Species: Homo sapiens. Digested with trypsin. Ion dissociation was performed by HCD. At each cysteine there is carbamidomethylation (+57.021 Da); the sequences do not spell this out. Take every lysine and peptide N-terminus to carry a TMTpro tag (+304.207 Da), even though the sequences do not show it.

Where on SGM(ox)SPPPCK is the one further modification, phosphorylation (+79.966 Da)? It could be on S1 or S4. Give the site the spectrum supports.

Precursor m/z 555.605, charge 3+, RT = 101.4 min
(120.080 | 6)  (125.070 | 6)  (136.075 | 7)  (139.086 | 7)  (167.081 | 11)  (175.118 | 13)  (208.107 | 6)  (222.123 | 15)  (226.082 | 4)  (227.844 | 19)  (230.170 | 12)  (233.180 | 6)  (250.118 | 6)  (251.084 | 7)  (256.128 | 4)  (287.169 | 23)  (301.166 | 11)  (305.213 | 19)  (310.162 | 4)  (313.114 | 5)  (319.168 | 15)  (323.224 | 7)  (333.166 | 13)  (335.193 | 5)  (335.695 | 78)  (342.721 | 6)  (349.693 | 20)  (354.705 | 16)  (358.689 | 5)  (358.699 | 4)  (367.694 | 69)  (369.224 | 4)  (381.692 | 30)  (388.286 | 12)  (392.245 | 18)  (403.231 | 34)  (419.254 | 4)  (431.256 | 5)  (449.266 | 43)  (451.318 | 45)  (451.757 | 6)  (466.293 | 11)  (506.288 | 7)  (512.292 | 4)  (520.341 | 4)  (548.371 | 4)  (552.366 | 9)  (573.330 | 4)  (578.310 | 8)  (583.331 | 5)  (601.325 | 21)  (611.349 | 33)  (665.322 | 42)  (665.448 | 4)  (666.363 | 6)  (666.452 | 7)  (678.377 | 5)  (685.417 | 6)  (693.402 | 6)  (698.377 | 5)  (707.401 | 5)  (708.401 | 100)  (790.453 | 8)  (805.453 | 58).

The site is S4: SGM(ox)S(ph)PPPCK. The ion evidence from b1 at 392.245 and b2 at 449.266 matches a modified S4 and not a modification on S1.

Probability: 0.99
Identified fragments:
mz,ion
708.401,y3
805.453,y4
451.318,y1
449.266,b2
665.322,b4-98
403.231,y4(2+)
611.349,y2
305.213,cleaved tag
392.245,b1
354.705,y3(2+)
451.757,y5(2+)
431.256,b2-18